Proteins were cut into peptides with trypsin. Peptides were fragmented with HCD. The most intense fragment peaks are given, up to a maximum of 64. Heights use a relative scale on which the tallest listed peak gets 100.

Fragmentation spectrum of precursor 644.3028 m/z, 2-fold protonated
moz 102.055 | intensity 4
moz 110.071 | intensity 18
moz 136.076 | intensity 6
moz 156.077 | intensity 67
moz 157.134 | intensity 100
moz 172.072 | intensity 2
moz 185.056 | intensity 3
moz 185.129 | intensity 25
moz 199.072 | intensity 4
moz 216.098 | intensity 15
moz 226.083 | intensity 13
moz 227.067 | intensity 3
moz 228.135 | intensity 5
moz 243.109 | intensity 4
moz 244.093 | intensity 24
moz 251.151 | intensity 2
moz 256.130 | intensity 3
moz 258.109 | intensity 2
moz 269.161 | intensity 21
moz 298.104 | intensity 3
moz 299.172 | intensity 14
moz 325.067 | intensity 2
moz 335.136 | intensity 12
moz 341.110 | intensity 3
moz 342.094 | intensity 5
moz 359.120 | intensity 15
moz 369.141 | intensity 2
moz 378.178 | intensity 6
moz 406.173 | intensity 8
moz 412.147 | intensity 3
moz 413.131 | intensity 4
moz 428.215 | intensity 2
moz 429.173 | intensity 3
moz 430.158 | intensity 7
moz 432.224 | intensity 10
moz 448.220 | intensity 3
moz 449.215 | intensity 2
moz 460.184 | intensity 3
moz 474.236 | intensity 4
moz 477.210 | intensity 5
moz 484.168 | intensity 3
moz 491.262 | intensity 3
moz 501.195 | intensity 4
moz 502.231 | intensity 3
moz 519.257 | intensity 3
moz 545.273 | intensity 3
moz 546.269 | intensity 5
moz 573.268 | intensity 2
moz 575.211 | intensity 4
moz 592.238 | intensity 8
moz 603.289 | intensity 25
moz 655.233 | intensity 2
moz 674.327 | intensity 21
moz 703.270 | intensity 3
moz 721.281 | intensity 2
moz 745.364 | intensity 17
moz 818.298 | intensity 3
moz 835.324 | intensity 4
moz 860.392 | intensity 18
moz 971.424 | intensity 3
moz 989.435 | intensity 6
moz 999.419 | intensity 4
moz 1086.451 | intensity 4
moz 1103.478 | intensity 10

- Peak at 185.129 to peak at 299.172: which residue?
  Taking the difference yields 114.043, in agreement with asparagine (N), residue mass 114.043.

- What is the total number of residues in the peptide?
  Length: 12 residues.

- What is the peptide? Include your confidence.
  AINEDAAGNYIH
ID confidence: almost certain

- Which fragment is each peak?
  imm E = 102.055; imm H = 110.071; imm Y = 136.076; y1 = 156.077; a2 = 157.134; internal-GN = 172.072; b2 = 185.129; internal-NE-CO = 216.098; internal-NE-H2O = 226.083; internal-IN = 228.135; internal-AGN = 243.109; internal-NE = 244.093; y2-H2O = 251.151; internal-DAA = 258.109; y2 = 269.161; b3 = 299.172; internal-GNY = 335.136; internal-NED-H2O = 341.110; internal-NED = 359.120; internal-AGNY = 406.173; b4 = 428.215; internal-NEDA = 430.158; y3 = 432.224; internal-GNYI = 448.220; y4 = 546.269; y5 = 603.289; y6 = 674.327; y7 = 745.364; y8 = 860.392; y9-H2O = 971.424; y9 = 989.435; y10-NH3 = 1086.451; y10 = 1103.478

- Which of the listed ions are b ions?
  b2, b3 and b4.

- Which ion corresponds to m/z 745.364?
  The peak at m/z 745.364 is y7: the last 7 residues (AAGNYIH), charge 1+.

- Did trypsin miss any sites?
  None.

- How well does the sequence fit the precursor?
  The expected m/z is 644.3018, making the error +1.5 ppm.